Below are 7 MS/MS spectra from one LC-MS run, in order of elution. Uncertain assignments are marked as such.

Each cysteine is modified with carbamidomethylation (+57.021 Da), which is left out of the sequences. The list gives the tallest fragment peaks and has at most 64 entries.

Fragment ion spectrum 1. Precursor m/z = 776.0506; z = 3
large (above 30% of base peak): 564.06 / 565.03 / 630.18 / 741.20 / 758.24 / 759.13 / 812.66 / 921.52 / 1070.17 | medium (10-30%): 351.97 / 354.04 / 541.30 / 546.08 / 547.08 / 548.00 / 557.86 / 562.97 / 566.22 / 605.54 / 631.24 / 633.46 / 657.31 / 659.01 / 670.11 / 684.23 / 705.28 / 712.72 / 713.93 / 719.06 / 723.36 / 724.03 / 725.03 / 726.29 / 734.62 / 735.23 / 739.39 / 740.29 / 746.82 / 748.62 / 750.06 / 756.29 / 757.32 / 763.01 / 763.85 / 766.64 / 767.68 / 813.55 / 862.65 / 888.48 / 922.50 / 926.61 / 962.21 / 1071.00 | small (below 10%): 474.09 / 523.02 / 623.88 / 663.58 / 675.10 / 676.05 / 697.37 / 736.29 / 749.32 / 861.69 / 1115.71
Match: SVTDAEVVDYDSRPQPPPQPK selected as M+1
Est. probability: 0.99
Alternative assignments: -
Ions assigned:
* 474.09 = b5
* 523.02 = y9^2
* 623.88 = y11^2
* 663.58 = y6
* 684.23 = b7-H2O
* 705.28 = y12^2
* 763.01 = y13^2
* 812.66 = y14^2
* 888.48 = y8
* 926.61 = y16^2
* 962.21 = y17^2
* 1070.17 = y19^2

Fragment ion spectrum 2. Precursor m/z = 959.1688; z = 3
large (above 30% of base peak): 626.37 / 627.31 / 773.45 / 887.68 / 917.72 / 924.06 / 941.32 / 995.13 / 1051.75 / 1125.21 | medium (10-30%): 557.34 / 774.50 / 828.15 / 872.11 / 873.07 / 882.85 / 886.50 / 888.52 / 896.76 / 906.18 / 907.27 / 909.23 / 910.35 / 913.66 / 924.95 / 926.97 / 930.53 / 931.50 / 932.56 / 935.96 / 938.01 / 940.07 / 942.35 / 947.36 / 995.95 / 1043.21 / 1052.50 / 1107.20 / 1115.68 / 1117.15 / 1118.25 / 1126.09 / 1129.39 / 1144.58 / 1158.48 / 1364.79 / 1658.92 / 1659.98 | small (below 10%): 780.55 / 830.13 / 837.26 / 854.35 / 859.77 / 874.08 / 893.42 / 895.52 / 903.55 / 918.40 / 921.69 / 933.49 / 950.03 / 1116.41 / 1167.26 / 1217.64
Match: AGTCTTPIQITSSQLVSNEIFPPSVVK selected as M+1
Est. probability: 0.90
Alternative assignments: -
Ions assigned:
* 626.37 = y6
* 627.31 = y6 13C
* 773.45 = y7
* 780.55 = b15^2
* 830.13 = b16^2
* 886.50 = y8
* 921.69 = b18-H2O^2
* 930.53 = b18^2 or b9
* 995.13 = b19^2
* 1051.75 = b20^2
* 1125.21 = b21^2
* 1144.58 = b11
* 1364.79 = b26^2 or y25-H2O^2
* 1658.92 = b16
* 1659.98 = b16 13C

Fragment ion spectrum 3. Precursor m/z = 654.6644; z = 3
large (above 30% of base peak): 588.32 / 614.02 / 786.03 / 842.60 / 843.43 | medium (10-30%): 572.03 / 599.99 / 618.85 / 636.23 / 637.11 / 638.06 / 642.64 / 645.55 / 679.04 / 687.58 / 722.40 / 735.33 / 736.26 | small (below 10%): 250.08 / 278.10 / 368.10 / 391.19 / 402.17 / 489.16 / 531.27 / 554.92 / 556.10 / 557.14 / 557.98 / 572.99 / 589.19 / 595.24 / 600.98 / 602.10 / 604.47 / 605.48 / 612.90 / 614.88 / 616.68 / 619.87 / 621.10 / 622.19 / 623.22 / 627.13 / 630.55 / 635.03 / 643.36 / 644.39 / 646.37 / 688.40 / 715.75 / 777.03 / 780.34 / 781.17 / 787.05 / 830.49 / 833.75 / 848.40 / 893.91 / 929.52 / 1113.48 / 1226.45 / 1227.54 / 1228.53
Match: NYLDVIEHELFGEVQR selected as M+1
Est. probability: 0.99
Alternative assignments: -
Ions assigned:
* 250.08 = a2
* 278.10 = b2
* 391.19 = b3
* 402.17 = y3
* 531.27 = y4
* 588.32 = y5
* 589.19 = y5 13C
* 614.02 = b10^2
* 679.04 = y11^2
* 687.58 = b11^2
* 715.75 = b12^2
* 735.33 = y6
* 736.26 = y6 13C
* 780.34 = b13^2
* 786.03 = y13^2
* 842.60 = y14^2
* 848.40 = y7
* 893.91 = b15^2
* 1113.48 = b9

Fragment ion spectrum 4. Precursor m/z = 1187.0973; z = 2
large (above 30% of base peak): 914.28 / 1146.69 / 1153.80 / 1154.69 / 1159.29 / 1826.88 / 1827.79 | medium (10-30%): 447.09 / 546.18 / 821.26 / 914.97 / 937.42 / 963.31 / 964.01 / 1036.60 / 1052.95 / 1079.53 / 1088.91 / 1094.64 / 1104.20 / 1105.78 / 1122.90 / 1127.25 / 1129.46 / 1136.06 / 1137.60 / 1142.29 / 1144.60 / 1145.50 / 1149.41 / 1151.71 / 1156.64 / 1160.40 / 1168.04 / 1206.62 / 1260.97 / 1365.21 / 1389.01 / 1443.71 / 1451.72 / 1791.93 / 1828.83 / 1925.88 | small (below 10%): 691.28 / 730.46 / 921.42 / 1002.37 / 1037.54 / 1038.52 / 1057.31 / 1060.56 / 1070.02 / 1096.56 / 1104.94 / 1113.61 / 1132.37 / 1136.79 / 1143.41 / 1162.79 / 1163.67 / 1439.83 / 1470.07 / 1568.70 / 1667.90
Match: FEAVVPFMGESVTDGTLANFLK selected as M+1
Est. probability: 0.60
Alternative assignments: -
Ions assigned:
* 447.09 = b4
* 546.18 = b5
* 914.28 = y17^2
* 921.42 = b8
* 1079.53 = y10
* 1451.72 = y14
* 1667.90 = b16
* 1826.88 = y17
* 1827.79 = y17 13C
* 1925.88 = y18

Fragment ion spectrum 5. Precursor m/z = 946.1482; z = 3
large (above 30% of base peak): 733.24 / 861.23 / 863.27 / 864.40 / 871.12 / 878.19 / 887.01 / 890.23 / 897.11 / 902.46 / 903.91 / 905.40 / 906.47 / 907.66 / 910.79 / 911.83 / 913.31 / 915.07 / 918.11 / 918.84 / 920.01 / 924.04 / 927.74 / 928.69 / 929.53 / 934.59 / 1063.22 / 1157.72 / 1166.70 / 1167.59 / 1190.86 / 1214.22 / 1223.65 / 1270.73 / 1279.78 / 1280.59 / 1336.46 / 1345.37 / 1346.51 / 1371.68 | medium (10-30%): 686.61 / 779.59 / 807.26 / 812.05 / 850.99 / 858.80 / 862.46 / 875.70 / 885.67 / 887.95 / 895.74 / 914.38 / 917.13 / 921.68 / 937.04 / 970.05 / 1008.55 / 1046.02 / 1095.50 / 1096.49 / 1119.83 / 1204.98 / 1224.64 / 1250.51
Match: TVVCTIHQPSIDIFESFDELLLMK selected as M+1
Est. probability: 0.90
Alternative assignments: -
Ions assigned:
* 686.61 = y11^2
* 733.24 = b13^2
* 861.23 = y7
* 871.12 = b15^2
* 1008.55 = y8
* 1095.50 = y9
* 1096.49 = y9 13C
* 1166.70 = b20^2
* 1279.78 = b22^2
* 1345.37 = b23^2
* 1371.68 = y11

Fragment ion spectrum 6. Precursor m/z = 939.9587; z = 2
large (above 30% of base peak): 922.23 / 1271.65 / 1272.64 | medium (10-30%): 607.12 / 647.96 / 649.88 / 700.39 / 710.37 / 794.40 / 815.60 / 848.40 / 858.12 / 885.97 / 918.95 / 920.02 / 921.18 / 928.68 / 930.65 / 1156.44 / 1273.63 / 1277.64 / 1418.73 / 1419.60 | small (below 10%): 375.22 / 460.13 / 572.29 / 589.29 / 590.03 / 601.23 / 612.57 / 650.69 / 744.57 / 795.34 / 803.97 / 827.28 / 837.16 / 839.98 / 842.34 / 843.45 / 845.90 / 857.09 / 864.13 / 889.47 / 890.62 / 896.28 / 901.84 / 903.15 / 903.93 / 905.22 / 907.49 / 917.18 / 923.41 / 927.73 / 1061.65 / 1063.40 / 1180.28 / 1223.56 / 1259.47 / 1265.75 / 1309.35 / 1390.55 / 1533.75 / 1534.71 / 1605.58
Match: WSADFPDMLDVLLAER selected as M+1
Est. probability: 0.99
Alternative assignments: -
Ions assigned:
* 375.22 = y3
* 460.13 = b4
* 589.29 = b5-H2O
* 601.23 = y5
* 607.12 = b5
* 700.39 = y6
* 710.37 = y12^2
* 815.60 = y7
* 928.68 = y8
* 930.65 = prec-H2O^2
* 1063.40 = b9
* 1259.47 = b11-H2O
* 1271.65 = y11
* 1272.64 = y11 13C
* 1277.64 = b11
* 1390.55 = b12
* 1418.73 = y12
* 1533.75 = y13
* 1534.71 = y13 13C

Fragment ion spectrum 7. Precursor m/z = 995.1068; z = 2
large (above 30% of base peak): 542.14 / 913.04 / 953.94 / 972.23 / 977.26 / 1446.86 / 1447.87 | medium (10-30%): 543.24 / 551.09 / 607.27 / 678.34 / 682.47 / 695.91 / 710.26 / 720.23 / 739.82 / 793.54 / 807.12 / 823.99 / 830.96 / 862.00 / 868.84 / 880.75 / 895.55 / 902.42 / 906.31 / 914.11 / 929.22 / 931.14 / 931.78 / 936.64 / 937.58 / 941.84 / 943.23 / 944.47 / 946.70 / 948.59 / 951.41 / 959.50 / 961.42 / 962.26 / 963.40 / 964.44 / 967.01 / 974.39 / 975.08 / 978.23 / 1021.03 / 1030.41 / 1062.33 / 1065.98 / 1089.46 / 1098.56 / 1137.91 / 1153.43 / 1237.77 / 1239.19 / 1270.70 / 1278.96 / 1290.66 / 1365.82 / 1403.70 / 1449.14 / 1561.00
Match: no peptide assigned

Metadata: Digestion of the proteins employed trypsin. Fragmentation technique: CID. Fragment masses are of low resolution, good to about 0.5 m/z.